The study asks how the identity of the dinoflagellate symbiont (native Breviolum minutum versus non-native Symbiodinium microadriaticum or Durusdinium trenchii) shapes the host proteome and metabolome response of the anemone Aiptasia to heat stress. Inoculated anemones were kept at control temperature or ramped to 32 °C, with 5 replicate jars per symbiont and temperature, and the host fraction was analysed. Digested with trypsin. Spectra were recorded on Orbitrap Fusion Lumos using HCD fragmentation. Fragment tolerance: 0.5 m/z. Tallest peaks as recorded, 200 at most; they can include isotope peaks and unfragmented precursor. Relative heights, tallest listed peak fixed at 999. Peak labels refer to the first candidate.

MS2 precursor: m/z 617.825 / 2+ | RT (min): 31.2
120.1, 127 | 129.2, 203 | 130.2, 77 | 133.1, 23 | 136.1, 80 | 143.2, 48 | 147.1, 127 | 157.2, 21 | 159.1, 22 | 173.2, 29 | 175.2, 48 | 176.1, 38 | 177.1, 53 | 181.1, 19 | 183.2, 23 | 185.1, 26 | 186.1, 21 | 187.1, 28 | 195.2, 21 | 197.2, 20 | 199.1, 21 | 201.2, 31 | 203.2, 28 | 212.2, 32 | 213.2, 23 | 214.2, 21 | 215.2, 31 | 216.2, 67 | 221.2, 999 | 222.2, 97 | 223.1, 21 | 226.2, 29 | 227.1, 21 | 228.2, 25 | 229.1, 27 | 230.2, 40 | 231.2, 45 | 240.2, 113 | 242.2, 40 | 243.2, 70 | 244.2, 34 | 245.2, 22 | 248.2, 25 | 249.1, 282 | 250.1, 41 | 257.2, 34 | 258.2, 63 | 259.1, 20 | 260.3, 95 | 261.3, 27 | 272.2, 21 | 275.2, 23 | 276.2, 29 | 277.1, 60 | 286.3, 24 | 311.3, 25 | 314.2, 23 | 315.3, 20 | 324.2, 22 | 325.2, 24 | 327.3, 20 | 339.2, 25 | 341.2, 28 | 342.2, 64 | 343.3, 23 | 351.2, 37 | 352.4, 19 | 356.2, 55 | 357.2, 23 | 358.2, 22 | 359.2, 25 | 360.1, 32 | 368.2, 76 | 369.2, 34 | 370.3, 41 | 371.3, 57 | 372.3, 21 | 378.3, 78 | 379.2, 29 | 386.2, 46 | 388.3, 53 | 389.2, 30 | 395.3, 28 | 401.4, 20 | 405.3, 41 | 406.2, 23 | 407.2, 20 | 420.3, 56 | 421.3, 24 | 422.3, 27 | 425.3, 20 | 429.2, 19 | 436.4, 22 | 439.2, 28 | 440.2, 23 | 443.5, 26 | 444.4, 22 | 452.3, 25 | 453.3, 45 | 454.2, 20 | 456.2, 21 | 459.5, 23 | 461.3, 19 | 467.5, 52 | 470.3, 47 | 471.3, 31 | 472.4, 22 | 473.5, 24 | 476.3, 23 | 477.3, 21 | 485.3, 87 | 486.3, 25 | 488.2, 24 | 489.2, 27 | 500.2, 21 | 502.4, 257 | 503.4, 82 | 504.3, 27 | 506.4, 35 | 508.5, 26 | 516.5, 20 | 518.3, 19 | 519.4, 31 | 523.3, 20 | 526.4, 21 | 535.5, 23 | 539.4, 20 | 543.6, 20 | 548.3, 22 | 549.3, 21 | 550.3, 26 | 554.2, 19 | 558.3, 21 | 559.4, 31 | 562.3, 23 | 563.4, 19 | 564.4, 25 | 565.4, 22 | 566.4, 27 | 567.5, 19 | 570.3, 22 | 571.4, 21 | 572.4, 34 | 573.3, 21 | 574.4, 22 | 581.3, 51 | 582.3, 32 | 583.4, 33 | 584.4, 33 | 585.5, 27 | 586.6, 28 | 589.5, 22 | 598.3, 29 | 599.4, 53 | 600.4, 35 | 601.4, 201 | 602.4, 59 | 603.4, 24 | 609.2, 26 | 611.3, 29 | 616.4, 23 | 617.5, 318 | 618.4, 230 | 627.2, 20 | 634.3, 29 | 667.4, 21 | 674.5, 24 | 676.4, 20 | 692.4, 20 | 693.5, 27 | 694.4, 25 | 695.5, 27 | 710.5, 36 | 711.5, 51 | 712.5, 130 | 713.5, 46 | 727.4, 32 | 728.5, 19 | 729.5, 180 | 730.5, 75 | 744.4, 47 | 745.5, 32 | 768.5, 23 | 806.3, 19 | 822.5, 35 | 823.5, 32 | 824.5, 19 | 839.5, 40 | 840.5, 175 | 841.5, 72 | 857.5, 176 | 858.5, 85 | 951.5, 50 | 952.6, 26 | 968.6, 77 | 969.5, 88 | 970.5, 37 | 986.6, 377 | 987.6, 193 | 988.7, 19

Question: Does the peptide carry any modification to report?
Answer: No.

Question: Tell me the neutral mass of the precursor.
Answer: The expression (m/z − 1.00728) × 2 evaluates to 1233.635 Da.

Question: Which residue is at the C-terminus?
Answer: Lysine, written K.

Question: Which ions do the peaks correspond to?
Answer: 120.1: imm F; 129.2: y1-H2O; 147.1: y1; 221.2: a2; 231.2: b2-H2O; 249.1: b2; 260.3: y2; 378.3: b3; 379.2: b3 isotope; 388.3: y3; 485.3: y4-NH3; 486.3: y4-NH3 isotope; 488.2: b4-H2O; 489.2: b4-NH3; 502.4: y4; 503.4: y4 isotope; 506.4: b4; 601.4: y5; 602.4: y5 isotope; 634.3: b5; 712.5: y6-NH3; 713.5: y6-NH3 isotope; 729.5: y6; 730.5: y6 isotope; 840.5: y7-NH3; 841.5: y7-NH3 isotope; 857.5: y7; 858.5: y7 isotope; 969.5: y8-NH3; 970.5: y8-NH3 isotope; 986.6: y8; 987.6: y8 isotope

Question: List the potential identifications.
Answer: TFEQQVNQLK - near certain, 99%